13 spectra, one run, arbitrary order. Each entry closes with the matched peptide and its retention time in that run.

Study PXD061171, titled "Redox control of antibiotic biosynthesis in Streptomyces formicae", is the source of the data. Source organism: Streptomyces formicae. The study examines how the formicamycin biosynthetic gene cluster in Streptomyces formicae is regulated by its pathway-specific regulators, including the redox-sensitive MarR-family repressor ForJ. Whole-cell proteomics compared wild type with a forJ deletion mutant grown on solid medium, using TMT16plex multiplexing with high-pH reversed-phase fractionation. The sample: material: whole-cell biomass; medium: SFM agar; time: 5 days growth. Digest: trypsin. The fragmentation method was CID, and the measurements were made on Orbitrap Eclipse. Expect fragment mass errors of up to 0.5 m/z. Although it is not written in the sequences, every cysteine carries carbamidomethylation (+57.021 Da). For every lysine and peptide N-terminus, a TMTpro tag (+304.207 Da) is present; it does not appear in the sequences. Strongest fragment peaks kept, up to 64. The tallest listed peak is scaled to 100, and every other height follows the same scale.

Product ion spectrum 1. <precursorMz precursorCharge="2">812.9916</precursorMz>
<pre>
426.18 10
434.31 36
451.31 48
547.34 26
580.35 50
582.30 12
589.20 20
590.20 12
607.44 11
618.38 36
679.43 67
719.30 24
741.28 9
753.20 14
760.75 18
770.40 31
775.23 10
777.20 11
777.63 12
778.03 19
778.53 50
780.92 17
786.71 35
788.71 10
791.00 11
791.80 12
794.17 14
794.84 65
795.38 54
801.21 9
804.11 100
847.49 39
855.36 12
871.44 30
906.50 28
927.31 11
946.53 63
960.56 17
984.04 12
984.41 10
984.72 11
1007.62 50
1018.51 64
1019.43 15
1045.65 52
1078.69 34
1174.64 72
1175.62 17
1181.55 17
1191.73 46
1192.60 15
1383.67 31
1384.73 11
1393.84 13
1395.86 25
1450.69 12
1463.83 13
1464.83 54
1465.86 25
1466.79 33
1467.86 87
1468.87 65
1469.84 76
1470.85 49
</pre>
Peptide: ELATQVVEK
Est. probability: 99%
Alternative assignments: none
Annotation: y1 451.31, y2 580.35, y3 679.43, y4 778.53, y5 906.50, y6 1007.62, y7 1078.69, y8 1191.73, b1 434.31, b2 547.34, b3 618.38, b4 719.30, b5 847.49, b6 946.53, b7 1045.65, b8 1174.64, p-H2O 2+ 804.11, b8 iso1 1175.62, y8 iso1 1192.60
Recorded at 64.7 min

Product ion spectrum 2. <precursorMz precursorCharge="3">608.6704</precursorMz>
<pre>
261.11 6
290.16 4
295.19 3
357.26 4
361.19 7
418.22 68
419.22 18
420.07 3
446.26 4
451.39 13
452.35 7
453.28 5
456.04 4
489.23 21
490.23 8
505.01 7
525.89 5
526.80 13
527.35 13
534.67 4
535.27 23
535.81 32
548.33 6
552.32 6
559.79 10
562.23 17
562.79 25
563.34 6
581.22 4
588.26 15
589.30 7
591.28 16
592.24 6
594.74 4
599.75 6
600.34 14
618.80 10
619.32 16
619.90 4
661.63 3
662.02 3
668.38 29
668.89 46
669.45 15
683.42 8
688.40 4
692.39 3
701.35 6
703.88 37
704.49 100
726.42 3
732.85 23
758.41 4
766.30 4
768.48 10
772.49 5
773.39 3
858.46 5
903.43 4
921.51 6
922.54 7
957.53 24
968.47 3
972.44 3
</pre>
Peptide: IPDGAFFALVAGADR
Est. probability: 99%
Alternative assignments: none
Annotation: y2 290.16, y3 361.19, y4 418.22, y5 489.23, y6 588.26, y7 701.35, y8 772.49, b5 758.41, b7 2+ 526.80, b8 2+ 562.79, b9 2+ 619.32, b10 2+ 668.38, b12 2+ 732.85, y9-H2O 2+ 451.39, y14 2+ or b11 2+ 703.88, y4 iso1 419.22, y5 iso1 490.23, y6 iso1 589.30, y8 iso1 773.39
Recorded at 102.1 min

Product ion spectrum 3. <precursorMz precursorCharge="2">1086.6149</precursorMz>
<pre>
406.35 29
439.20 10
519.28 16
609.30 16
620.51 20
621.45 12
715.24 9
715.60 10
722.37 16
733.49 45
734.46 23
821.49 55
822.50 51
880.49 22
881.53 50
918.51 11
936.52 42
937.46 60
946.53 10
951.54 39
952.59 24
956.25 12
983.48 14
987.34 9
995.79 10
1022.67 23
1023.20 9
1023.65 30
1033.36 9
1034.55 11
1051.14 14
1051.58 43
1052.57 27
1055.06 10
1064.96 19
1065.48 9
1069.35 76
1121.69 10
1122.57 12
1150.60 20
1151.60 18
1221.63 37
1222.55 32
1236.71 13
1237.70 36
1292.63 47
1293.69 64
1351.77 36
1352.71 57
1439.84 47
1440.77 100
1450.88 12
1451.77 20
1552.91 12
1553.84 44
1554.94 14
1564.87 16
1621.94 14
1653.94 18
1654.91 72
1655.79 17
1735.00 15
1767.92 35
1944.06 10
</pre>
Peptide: TITLFAAVDDVLGLTYR
Est. probability: 99%
Alternative assignments: none
Annotation: y3 439.20, y5 609.30, y6 722.37, y7 821.49, y8 936.52, y9 1051.58, y10 1150.60, y11 1221.63, y12 1292.63, y13 1439.84, y14 1552.91, y15 1653.94, b1 406.35, b2 519.28, b3 620.51, b4 733.49, b5 880.49, b6 951.54, b7 1022.67, b8 1121.69, b9 1236.71, b10 1351.77, b11 1450.88, y8-H2O 918.51, y9-NH3 1034.55, b4-H2O 715.60, b4 iso1 734.46, b6 iso1 952.59, y9 iso1 1052.57, y10 iso1 1151.60, y11 iso1 1222.55
Recorded at 115.1 min

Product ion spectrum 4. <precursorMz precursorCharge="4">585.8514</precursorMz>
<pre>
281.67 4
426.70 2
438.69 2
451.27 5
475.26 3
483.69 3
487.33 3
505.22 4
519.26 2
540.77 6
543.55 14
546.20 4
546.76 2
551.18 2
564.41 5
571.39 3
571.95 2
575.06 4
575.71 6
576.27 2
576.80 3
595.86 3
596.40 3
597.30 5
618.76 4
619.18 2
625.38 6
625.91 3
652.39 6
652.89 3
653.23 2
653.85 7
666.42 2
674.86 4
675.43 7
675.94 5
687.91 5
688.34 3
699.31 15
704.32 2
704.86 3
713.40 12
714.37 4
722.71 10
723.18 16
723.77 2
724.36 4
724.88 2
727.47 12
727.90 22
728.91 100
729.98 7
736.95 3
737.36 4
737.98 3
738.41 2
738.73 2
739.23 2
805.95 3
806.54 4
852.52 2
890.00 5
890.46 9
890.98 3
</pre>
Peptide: TRPAYVVVLAPRPEAVAAR
Est. probability: 99%
Alternative assignments: none
Annotation: y5 487.33, y7 713.40, y17 2+ 890.46, b12 3+ 543.55, b17 3+ 699.31, b18 3+ 723.18, b11-H2O 2+ 727.47, y7 iso1 714.37
Recorded at 64.0 min

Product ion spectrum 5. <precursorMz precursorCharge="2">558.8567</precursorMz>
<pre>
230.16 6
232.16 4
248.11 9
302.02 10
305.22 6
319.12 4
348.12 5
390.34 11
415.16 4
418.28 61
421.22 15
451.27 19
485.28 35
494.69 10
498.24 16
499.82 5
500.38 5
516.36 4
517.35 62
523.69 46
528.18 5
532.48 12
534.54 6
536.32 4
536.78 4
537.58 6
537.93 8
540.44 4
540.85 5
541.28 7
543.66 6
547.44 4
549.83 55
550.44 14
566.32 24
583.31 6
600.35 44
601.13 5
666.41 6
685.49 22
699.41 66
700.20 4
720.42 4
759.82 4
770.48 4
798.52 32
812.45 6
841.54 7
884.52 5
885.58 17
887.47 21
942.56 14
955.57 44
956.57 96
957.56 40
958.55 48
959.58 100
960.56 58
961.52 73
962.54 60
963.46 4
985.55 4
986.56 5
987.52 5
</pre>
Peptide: IVPALSGR
Est. probability: 99%
Alternative assignments: none
Annotation: y2 232.16, y3 319.12, y6 600.35, y7 699.41, b1 418.28, b2 517.35, b4 685.49, b5 798.52, b6 885.58, b7 942.56, y4-NH3 415.16, y6-NH3 583.31, a1 390.34, p-H2O 2+ 549.83
Recorded at 67.2 min

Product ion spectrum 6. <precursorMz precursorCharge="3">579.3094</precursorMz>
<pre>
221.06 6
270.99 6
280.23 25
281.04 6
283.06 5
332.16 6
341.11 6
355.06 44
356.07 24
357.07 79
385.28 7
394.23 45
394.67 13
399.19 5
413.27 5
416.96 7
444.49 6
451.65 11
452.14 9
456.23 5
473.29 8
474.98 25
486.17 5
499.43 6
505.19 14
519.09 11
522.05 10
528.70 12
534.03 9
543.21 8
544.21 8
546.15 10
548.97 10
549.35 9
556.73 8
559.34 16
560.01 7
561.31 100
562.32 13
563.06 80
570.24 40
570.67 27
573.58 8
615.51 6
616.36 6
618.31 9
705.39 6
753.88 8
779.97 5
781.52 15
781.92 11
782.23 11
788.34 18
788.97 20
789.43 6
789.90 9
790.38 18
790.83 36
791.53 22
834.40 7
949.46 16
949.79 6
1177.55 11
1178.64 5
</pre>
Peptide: AEISEDIDEVRR
Est. probability: 99%
Alternative assignments: none
Annotation: y4 559.34, y4 2+ 280.23, y6 2+ 394.23, y7 2+ 451.65, y9 2+ 560.01, y10 2+ 616.36, b2 505.19, b3 618.31, b4 705.39, b5 834.40, b6 949.46, b8 1177.55, b11 2+ 781.52, y3-NH3 413.27, y6-H2O 2+ 385.28, p-H2O 3+ 573.58, b8 iso1 1178.64
Recorded at 59.9 min

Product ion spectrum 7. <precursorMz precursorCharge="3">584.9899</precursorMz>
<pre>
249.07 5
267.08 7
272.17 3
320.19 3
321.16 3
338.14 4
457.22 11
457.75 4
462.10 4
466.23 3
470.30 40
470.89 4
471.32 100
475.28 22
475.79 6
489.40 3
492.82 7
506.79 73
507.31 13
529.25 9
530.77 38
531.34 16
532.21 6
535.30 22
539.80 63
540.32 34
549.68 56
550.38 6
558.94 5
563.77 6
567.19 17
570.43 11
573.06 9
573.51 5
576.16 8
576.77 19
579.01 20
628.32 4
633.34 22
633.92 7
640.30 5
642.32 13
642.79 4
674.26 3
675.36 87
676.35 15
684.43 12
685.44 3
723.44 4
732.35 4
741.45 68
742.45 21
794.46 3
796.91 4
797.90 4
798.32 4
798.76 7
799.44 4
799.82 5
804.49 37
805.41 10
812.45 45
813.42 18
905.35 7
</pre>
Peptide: AIADEHAGTLPTPR
Est. probability: 99%
Alternative assignments: none
Annotation: y2 272.17, y4 470.30, y6 684.43, y8 812.45, y9 2+ 475.28, y10 2+ 539.80, b2 489.40, b4 675.36, b5 804.49, b7 2+ 506.79, b8 2+ 535.30, b10 2+ 642.32, y7-H2O 723.44, y8-H2O 794.46, b9-H2O 2+ 576.77, b6 2+ or b2-H2O 471.32, y7 or b12 2+ 741.45, p-H2O 3+ 579.01, b4 iso1 676.35, y6 iso1 685.44, b5 iso1 805.41, y8 iso1 813.42
Recorded at 52.6 min

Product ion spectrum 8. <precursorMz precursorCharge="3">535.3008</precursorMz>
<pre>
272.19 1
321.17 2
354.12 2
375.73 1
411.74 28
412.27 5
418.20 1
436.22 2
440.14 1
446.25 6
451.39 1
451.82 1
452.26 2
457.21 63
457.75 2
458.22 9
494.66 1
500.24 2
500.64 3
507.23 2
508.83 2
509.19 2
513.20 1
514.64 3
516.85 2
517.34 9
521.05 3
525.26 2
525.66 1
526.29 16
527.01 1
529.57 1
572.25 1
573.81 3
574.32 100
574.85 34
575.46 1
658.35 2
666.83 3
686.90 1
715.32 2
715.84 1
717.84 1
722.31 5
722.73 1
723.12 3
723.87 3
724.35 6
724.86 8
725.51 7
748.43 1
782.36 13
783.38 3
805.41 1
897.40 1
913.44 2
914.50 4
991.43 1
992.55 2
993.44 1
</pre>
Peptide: FVRDPLDPAGGR
Est. probability: 99%
Alternative assignments: none
Annotation: y5 457.21, y8 782.36, b4 2+ 411.74, b7 2+ 574.32, y8 iso1 783.38
Recorded at 64.9 min

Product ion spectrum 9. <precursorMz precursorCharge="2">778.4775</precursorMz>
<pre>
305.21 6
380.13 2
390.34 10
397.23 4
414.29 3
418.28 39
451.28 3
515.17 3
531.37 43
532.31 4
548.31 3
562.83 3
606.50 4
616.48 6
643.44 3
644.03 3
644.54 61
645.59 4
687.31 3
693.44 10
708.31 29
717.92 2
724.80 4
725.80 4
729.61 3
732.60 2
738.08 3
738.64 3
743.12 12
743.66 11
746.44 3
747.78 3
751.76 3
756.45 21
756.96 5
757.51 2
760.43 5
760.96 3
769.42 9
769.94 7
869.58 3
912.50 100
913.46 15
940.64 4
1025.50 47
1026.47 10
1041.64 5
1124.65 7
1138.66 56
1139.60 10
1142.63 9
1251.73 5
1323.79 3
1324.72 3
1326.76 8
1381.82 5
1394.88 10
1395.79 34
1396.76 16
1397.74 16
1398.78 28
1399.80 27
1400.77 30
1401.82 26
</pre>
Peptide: LILPQATTPAAR
Est. probability: 99%
Alternative assignments: none
Annotation: y4 414.29, y5 515.17, y7 687.31, y9 912.50, y10 1025.50, y11 1138.66, b1 418.28, b2 531.37, b3 644.54, b5 869.58, b6 940.64, b7 1041.64, b8 1142.63, b11 1381.82, y4-NH3 397.23, b8-H2O 1124.65, a1 390.34, a3 616.48, p-H2O 2+ 769.42, b2 iso1 532.31, b3 iso1 645.59, y9 iso1 913.46, y10 iso1 1026.47, y11 iso1 1139.60
Recorded at 71.8 min

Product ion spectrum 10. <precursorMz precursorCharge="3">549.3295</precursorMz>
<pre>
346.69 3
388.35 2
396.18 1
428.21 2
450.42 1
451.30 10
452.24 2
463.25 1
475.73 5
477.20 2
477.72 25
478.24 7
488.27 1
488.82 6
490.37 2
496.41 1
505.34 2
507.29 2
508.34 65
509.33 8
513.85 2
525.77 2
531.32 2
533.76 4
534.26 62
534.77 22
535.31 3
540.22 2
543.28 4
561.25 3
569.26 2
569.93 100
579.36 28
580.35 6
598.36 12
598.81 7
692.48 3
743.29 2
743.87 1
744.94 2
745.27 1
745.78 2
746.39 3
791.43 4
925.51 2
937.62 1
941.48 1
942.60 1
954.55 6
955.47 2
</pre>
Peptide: SITGQYLAGK
Est. probability: 99%
Alternative assignments: none
Annotation: y1 451.30, y2 508.34, y3 579.36, y4 692.48, y4 2+ 346.69, b2 505.34, b5 791.43, b6 954.55, b6 2+ 477.72, b7 2+ 534.26, b8 2+ 569.93, b9 2+ 598.36, y2-H2O 490.37, y1 iso1 452.24, y2 iso1 509.33, y3 iso1 580.35, b6 iso1 955.47
Recorded at 65.5 min

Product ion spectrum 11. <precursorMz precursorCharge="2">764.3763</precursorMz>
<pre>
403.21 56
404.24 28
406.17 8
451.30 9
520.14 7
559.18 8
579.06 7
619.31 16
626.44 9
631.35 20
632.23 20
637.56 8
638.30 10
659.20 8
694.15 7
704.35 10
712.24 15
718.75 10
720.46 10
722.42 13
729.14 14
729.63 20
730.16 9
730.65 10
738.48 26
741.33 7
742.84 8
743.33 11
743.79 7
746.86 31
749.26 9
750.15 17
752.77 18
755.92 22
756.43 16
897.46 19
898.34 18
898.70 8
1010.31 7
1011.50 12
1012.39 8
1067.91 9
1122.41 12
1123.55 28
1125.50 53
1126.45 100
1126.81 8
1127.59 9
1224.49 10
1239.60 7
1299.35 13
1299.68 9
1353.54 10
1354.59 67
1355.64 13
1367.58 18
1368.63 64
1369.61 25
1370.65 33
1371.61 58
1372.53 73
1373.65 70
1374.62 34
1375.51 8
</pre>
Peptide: TCAMELDLDR
Est. probability: 99%
Alternative assignments: none
Annotation: y3 403.21, y5 631.35, y9 1122.41, b1 406.17, b3 637.56, b5 897.46, b6 1010.31, b7 1125.50, b9 1353.54, y6-NH3 743.33, b3-H2O 619.31
Recorded at 64.8 min

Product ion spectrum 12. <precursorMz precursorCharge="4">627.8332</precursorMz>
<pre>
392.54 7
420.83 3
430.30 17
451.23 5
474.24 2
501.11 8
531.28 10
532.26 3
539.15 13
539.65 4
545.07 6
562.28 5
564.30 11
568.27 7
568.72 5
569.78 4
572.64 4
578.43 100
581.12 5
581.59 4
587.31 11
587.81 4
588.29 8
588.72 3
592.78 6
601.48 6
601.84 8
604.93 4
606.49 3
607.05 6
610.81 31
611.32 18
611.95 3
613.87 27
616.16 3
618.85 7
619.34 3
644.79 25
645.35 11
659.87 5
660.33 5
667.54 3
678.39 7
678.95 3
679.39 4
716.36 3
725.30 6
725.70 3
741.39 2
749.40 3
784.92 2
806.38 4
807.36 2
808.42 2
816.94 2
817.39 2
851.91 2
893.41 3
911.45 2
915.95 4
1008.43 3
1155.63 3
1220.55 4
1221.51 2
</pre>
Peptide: HDKGELPDDSGAFGWLR
Est. probability: 99%
Alternative assignments: none
Annotation: y3 474.24, y4 531.28, y5 678.39, y6 749.40, y7 806.38, y8 893.41, y9 1008.43, y10 2+ 562.28, y11 1220.55, y11 2+ 610.81, y12 2+ 667.54, b6 2+ 644.79, b8 3+ 501.11, b11 3+ 587.31, b12 2+ 915.95, b2-H2O 539.15, y4 iso1 532.26, y7 iso1 807.36, y11 iso1 1221.51
Recorded at 75.2 min

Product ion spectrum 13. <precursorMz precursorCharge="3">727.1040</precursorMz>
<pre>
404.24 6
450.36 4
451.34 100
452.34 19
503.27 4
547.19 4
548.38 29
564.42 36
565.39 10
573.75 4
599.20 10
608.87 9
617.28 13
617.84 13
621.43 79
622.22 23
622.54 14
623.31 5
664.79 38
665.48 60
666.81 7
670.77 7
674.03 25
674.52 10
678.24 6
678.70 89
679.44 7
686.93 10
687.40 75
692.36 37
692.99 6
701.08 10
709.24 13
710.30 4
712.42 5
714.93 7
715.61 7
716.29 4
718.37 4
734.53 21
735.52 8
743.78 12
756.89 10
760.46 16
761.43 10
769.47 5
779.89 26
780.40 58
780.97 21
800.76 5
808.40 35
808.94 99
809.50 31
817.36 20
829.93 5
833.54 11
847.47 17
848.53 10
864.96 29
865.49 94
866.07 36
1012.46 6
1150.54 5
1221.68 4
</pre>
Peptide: VVWASPSDSLVLGLK
Est. probability: 99%
Alternative assignments: none
Annotation: y1 451.34, y2 564.42, y3 621.43, y4 734.53, y5 833.54, b1 404.24, b2 503.27, b4 760.46, b5 847.47, b8 2+ 573.75, b9 2+ 617.28, b10 2+ 674.03, b12 2+ 780.40, b13 2+ 808.94, b14 2+ 865.49, b10-H2O 2+ 664.79, y1 iso1 452.34, y2 iso1 565.39, y4 iso1 735.52, b5 iso1 848.53
Recorded at 96.7 min